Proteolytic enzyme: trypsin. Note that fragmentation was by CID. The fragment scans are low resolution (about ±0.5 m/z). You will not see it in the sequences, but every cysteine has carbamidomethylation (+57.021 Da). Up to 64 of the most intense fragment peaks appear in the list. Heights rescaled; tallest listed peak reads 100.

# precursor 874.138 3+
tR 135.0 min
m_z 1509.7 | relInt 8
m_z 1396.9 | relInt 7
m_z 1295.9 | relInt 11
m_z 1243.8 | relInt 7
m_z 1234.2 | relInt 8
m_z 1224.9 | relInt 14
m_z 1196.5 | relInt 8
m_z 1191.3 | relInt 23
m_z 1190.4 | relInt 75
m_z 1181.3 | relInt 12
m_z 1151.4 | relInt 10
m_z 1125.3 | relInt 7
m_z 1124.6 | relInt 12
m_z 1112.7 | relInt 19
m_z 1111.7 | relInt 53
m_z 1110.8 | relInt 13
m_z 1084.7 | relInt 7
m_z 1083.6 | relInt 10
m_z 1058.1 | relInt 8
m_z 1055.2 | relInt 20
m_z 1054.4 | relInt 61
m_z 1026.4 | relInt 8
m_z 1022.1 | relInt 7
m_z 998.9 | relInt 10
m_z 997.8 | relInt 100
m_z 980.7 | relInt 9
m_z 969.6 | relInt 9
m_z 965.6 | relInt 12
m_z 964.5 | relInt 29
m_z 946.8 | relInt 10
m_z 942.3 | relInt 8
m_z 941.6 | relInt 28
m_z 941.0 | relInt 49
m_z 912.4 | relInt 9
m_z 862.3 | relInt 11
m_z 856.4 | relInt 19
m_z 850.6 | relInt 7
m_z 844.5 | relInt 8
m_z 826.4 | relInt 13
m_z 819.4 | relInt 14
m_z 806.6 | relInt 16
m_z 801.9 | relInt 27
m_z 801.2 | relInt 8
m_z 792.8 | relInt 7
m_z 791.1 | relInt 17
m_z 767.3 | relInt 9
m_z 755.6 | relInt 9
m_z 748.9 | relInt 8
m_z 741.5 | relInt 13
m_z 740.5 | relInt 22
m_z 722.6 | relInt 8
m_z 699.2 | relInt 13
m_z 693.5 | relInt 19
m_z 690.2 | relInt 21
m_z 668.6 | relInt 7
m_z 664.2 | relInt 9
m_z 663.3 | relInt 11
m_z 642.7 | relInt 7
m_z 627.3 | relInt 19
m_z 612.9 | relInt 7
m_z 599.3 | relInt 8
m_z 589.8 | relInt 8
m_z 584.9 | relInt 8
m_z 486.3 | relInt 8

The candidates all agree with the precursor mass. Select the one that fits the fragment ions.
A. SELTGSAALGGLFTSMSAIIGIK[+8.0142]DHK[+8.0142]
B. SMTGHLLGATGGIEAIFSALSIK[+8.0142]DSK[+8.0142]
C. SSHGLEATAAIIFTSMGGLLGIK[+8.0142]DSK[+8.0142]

Option B, SMTGHLLGATGGIEAIFSALSIK[+8.0142]DSK[+8.0142]. Tally of matched b and y ions: 1 for A, 26 for B and 5 for C.

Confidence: almost certain, 99%
Fragment annotation:
m/z 486.3: a5
m/z 612.9: y11^2
m/z 627.3: b6
m/z 663.3: b14^2
m/z 693.5: y6
m/z 699.2: b15^2
m/z 722.6: b7-18
m/z 740.5: b7
m/z 741.5: b7 13C
m/z 748.9: y22^3
m/z 755.6: b16^2 or b23^3
m/z 806.6: y7
m/z 850.6: b9-18
m/z 941.0: y19^2
m/z 964.5: b20^2 or y9
m/z 969.6: b10
m/z 997.8: y20^2
m/z 1054.4: y21^2
m/z 1083.6: b12
m/z 1084.7: b12 13C
m/z 1111.7: y10
m/z 1112.7: y10 13C
m/z 1151.4: y23^2
m/z 1181.3: b24-18^2
m/z 1190.4: b24^2
m/z 1224.9: y11 or b25-18^2
m/z 1295.9: y12
m/z 1396.9: b15
m/z 1509.7: b16